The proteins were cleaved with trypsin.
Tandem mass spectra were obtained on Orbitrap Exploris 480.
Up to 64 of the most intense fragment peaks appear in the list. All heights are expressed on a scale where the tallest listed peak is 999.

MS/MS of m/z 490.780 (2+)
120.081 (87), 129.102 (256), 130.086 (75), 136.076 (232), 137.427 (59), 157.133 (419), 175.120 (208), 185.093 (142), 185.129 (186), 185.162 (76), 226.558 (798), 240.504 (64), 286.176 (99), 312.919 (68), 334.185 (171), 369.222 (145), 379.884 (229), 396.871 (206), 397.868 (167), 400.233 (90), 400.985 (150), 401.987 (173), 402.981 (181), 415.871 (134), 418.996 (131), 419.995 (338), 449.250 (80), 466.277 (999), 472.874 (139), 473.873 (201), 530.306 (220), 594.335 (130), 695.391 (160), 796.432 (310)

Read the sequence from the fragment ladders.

A neutral mass of 979.545 Da follows from the precursor at m/z 490.780 with charge 2+.

With water plus a proton (19.018) as the starting point, the y ladder from the C-terminus reads:
y1 175.120: +156.102 = R
y3 369.222: +194.102 = possibly P + P
y4 466.277: +97.055 = P
y5 594.335: +128.058 = Q
y6 695.391: +101.056 = T
y7 796.432: +101.041 = T
What remains between the final y ion and the whole peptide (MH+)? 184.12 = a gap that could be A + L/I

The b series is read from the N-terminus and starts from a proton (1.007):
b2 185.129: +184.122 = a gap that could be A + L/I
b3 286.176: +101.047 = T

Partial sequence: [184.122 Da]TTQP[194.102 Da]R.

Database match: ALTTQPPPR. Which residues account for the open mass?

184.122 Da is AL, whose residues add up to 184.121.
194.102 Da is PP, whose residues add up to 194.106.
Peptide mass: 979.545 Da (calculated).

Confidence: near certain
Assigned peaks: [(157.13, "a2"), (175.12, "y1"), (185.13, "b2"), (286.18, "b3"), (369.22, "y3"), (449.25, "y4-NH3"), (466.28, "y4"), (594.34, "y5"), (695.39, "y6"), (796.43, "y7")]